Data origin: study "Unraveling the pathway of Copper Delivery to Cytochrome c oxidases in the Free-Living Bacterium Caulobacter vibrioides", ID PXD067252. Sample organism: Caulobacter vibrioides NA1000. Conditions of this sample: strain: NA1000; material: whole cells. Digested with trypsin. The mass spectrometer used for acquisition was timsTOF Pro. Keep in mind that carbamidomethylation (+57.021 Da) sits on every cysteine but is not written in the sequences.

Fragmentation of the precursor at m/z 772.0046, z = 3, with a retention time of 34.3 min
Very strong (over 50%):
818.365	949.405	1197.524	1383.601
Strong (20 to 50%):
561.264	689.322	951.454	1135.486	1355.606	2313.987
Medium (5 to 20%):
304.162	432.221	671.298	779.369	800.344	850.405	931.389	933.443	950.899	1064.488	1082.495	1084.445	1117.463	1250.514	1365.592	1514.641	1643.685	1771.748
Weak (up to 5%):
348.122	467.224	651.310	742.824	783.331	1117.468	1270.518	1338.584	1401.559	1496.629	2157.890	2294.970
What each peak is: no ion series assigned
Top candidate: unassigned
Measured neutral mass: 2312.992 Da